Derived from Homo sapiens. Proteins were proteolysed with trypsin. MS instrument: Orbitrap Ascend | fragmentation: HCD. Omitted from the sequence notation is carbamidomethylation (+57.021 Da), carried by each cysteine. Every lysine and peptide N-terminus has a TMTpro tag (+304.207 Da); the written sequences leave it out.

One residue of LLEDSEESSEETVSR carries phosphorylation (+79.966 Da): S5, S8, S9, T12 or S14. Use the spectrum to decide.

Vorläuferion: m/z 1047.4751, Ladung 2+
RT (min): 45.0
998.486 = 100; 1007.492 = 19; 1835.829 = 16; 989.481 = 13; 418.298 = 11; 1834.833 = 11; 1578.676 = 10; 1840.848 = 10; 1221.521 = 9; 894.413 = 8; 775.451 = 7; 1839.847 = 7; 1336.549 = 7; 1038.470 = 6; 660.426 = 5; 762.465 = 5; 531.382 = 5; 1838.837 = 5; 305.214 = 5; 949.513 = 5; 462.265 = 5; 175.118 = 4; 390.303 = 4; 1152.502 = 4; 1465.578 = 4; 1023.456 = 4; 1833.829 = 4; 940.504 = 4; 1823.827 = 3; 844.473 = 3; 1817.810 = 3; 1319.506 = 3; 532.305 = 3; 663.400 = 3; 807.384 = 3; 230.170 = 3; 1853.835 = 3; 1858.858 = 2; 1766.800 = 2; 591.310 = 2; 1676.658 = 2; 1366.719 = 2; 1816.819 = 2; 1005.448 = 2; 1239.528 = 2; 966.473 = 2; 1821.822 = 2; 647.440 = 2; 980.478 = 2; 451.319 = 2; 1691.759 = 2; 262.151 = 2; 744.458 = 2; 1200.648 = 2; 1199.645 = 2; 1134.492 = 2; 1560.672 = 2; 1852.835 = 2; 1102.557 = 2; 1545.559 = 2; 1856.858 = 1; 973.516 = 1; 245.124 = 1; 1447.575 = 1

The site that agrees with y8 at 894.413, y9 at 1023.456 and y10 at 1152.502 is S5 and not S8. Modification at S5 explains y8 at 894.413, y9 at 1023.456 and y10 at 1152.502; modification at S9 does not. S5, not T12, is consistent with y4 at 462.265, y8 at 894.413 and y10 at 1152.502. Site assignment: S5 (LLEDS[Phospho]EESSEETVSR).

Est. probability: 99%
Peak labels: y1 175.118, y2-NH3 245.124, y2 262.151, cleaved tag 305.214, a1 390.303, b1 418.298, y4 462.265, b2 531.382, y5 591.310, b3 660.426, b4 775.451, y7 807.384, b5-H3PO4 844.473, y8 894.413, b6-H3PO4 973.516, parent-H3PO4++ 998.486, y9-H2O 1005.448, y9 1023.456, parent-H2O++ 1038.470, b7-H3PO4 1102.557, y10-H2O 1134.492, y10 1152.502, y11-H3PO4 1221.521, y11 1319.506, y12-H3PO4 1336.549, y13-H3PO4 1465.578, y13-H2O 1545.559, y14-H3PO4 1578.676, y14 1676.658